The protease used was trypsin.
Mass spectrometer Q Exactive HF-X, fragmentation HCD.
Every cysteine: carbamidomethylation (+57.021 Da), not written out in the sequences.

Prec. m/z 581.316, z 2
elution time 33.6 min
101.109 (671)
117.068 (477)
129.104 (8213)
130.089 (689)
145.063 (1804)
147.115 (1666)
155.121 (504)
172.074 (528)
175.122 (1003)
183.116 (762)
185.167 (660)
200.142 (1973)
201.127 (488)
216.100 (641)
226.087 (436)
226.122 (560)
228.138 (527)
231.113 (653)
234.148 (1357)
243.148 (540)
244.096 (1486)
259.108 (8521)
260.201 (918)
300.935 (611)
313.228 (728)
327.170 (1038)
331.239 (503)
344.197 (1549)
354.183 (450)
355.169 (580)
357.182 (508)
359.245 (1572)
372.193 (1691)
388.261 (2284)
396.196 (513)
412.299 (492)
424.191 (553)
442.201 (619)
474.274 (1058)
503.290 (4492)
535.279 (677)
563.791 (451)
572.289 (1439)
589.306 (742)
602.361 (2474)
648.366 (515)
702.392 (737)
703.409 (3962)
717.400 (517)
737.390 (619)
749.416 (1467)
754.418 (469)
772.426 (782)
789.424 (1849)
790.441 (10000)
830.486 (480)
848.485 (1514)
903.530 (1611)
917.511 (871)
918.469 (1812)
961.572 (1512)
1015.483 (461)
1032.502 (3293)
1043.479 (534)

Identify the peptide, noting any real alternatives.
SGNLSTVN(deam)GAIK
Certainty: high, 99%
Also possible: none found

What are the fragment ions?
m/z 790.441: y8
m/z 259.108: b3
m/z 129.104: y1-18
m/z 503.290: y5
m/z 703.409: y7
m/z 602.361: y6
m/z 388.261: y4
m/z 200.142: internal NL-28
m/z 145.063: b2
m/z 372.193: b4
m/z 147.115: y1
m/z 903.530: y9
m/z 344.197: a4
m/z 244.096: internal N(deam)GA
m/z 260.201: y2
m/z 772.426: y8-18
m/z 183.116: internal LS-18
m/z 313.228: y3-18
m/z 130.089: y1-17
m/z 101.109: immonium K
m/z 231.113: a3
m/z 442.201: b5-17
m/z 355.169: b4-17
m/z 172.074: internal GN
m/z 228.138: internal NL
m/z 357.182: internal N(deam)GAI
m/z 331.239: y3
m/z 201.127: internal LS
m/z 117.068: a2
m/z 354.183: b4-18

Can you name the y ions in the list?
y1, y2, y3, y4, y5, y6, y7, y8 and y9.

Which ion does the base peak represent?
The ion observed at m/z 790.441 is y8. It represents the last 8 residues (STVNGAIK), charge 1+.

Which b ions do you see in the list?
b2, b3 and b4.

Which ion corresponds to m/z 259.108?
The identity of the m/z 259.108 peak is b3: the first 3 residues (SGN), charge 1+.